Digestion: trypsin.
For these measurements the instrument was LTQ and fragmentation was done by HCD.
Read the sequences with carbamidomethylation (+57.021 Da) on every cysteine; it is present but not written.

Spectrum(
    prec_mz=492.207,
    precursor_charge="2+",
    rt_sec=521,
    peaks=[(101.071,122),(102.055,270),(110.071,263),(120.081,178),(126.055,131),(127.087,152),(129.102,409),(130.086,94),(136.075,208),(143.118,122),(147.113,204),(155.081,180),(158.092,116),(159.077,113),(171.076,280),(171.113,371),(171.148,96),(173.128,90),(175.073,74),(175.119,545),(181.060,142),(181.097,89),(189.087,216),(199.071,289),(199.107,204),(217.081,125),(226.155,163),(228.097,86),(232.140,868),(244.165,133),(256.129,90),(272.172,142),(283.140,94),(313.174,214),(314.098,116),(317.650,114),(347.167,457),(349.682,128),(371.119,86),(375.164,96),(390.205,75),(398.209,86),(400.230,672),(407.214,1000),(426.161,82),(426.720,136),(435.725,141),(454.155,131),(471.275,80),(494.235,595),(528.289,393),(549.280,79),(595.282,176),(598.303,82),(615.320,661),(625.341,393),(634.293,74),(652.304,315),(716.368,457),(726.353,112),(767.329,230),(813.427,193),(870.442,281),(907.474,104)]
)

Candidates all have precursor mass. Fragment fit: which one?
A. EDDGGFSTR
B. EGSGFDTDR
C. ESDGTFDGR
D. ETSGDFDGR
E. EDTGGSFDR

Final answer: C, ESDGTFDGR. Ion types: b and y; matched: 1 for A, 1 for B, 8 for C, 4 for D and 1 for E.

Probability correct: 0.99
Peak labels: y1 175.12, y2 232.14, y3 347.17, y4 494.24, y5 595.28, y6 652.30, y7 767.33, b2 217.08, y1-NH3 158.09, y6-H2O 634.29, y6-H2O++ 317.65, y7-H2O++ 375.16, b2-H2O 199.07, b3-H2O 314.10, b4-H2O 371.12, a1 102.06, a2 189.09, Imm-F 120.08